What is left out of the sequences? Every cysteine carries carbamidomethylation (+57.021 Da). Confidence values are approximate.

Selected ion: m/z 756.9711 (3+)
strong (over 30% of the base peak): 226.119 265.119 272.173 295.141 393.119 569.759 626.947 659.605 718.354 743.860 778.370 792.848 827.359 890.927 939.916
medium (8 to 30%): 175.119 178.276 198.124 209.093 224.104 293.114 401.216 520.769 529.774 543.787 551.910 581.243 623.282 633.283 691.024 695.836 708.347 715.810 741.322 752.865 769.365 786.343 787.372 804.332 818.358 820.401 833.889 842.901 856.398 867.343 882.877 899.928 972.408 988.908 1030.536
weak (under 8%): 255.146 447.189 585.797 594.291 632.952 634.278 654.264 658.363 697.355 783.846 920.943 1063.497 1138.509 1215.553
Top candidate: YEPQS(+79.97)PGYEPRS(+79.97)PGYEPR, high, 99%
Molecular formula: C94H135N25O37P2
Share of listed intensity explained: 62%
Bonds covered: 9 of 17
Observed mass: 2267.891 Da
Residues the ladder does not order: Y1-E2, P3-S5, P6-G7, P10-S12, P13-Y15
Identified fragments: 272.173 y2, 718.354 y6, 743.860 y13-H3PO4++, 265.119 a2, 792.848 y13++, 659.605 y16+++, 569.759 y9++, 827.359 y14-H3PO4++, 393.119 int. PQS(+79.97), 226.119 int. PQ, 939.916 y16-H3PO4++, 293.114 b2, 520.769 y9-H3PO4++, 787.372 y7-H3PO4, 175.119 y1, 867.343 y7-H2O, 741.322 b7-H3PO4, 715.810 y11++, 198.124 int. PQ-CO, 401.216 y3, 804.332 b14-H3PO4++, 988.908 y16++, 634.278 y10++, 447.189 int. PGYE, 1138.509 y9, 255.146 y2-NH3, 783.846 y13-H2O++

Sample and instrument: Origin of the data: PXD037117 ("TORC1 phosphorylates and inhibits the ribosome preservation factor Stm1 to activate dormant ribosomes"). The study covers Saccharomyces cerevisiae and Homo sapiens. Sample details: extract: phosphopeptides (Fe(III)-IMAC enrichment). The instrument used was Orbitrap Fusion Lumos.